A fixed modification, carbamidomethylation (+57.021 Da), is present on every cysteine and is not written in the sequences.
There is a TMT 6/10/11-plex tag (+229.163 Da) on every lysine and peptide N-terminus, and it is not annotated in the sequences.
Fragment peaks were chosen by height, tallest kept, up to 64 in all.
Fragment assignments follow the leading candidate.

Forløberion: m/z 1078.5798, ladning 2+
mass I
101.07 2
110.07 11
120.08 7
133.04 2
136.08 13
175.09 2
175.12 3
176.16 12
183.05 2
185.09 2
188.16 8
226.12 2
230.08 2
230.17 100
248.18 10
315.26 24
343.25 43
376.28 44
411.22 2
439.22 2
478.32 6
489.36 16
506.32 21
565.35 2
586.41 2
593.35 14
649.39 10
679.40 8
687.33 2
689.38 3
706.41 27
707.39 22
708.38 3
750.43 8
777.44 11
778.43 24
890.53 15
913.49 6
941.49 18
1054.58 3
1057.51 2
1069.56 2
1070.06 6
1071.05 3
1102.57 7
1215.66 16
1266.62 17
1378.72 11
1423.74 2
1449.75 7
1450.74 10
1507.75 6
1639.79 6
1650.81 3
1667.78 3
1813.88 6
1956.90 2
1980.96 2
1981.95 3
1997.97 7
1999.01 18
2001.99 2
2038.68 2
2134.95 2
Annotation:
376.28  y1 +K
489.36  y2 +I
649.39  y3 +C
706.41  y4 +G
777.44  y5 +A
890.53  y6 +L
1102.57  y8 +N(-nh3)D
1215.66  y9 +L
1378.72  y10 +Y
1449.75  y11 +A
1813.88  y14 +YSN
343.25  b1 +L
506.32  b2 +Y
593.35  b3 +S
707.39  b4 +N
778.43  b5 +A
941.49  b6 +Y
1054.58  b7 +L
1266.62  b9 +N(-nh3)D
1450.74  b11 +LA
1507.75  b12 +G
1667.78  b13 +C
689.38  b4-H2O
315.26  a1
478.32  a2
565.35  a3
679.40  a4
750.43  a5
913.49  a6
1639.79  a13
1069.56  precursor-H2O++
1070.06  precursor-NH3++
439.22  int. LN(-nh3)DL
133.04  Imm-C(cam)
136.08  Imm-Y
230.17  whole tag
Ranking:
#1 LYSNAYLN(-nh3)DLAGCIK (confidence 0.75)
#2 none of these (confidence 0.25)

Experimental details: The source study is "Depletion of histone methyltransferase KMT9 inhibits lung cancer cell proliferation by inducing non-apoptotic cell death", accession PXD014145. Sampled organism(s): Homo sapiens. Conditions of this sample: strain: A549; material: cells; time: 3 days after transfection; medium: DMEM with 10% fetal calf serum; mixed conditions: siControl and siKMT9alpha knock-down, 4 replicates each. The digest was prepared with trypsin. The mass spectrometer used was Q Exactive, with HCD as the fragmentation method.